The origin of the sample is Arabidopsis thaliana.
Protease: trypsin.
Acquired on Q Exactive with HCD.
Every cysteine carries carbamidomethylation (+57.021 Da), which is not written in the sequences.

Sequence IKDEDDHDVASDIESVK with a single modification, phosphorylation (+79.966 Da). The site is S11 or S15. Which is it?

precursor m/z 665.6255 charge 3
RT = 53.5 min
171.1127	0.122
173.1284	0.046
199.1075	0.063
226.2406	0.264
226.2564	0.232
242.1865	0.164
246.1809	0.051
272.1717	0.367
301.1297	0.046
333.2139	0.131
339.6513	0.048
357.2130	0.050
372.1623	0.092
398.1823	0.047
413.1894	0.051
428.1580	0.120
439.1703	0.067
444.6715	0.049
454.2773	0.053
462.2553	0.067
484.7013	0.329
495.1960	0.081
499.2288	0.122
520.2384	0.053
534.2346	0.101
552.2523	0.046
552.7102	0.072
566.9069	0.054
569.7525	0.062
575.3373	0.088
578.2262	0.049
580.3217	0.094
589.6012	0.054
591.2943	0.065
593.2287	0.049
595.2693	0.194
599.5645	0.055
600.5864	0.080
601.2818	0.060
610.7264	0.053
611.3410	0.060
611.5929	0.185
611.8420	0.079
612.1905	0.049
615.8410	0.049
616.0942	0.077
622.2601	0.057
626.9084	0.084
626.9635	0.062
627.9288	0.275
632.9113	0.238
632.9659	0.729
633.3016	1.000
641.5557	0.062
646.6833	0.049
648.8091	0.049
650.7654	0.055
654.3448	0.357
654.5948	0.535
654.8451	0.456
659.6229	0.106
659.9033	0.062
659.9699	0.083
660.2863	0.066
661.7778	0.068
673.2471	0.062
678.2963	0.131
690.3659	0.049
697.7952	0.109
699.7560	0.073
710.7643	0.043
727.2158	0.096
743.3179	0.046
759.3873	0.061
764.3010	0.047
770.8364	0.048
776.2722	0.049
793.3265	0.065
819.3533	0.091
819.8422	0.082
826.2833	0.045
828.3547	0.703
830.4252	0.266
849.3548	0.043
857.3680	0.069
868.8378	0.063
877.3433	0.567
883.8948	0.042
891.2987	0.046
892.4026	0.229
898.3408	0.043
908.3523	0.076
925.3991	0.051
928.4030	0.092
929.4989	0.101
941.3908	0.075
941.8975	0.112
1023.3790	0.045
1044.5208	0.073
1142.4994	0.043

The modification is located at S11, i.e. IKDEDDHDVAS(+79.97)DIESVK. The ion evidence from y3 at 333.2139, y4 at 462.2553 and y5 at 575.3373 matches a modified S11 and not a modification on S15.

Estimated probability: 99%
What each peak is: 242.1865 = b2, 246.1809 = y2, 333.2139 = y3, 357.2130 = b3, 462.2553 = y4, 484.7013 = b8(2+), 534.2346 = b9(2+), 569.7525 = b10(2+), 575.3373 = y5, 591.2943 = y11-H3PO4(2+), 601.2818 = b5, 627.9288 = y16(3+), 632.9659 = prec-H3PO4(3+), 633.3016 = prec-H3PO4(3+) M+1, 648.8091 = y12-H3PO4(2+), 659.6229 = prec-H2O(3+), 661.7778 = b12-H3PO4(2+), 690.3659 = y6, 697.7952 = y12(2+), 710.7643 = b12(2+), 759.3873 = y7-H3PO4, 770.8364 = y14-H3PO4(2+), 828.3547 = y15-H3PO4(2+), 830.4252 = y8-H3PO4, 857.3680 = y7, 868.8378 = y15-NH3(2+), 877.3433 = y15(2+), 892.4026 = y16-H3PO4(2+), 928.4030 = y8, 929.4989 = y9-H3PO4, 941.3908 = y16(2+), 941.8975 = y16(2+) M+1, 1044.5208 = y10-H3PO4, 1142.4994 = y10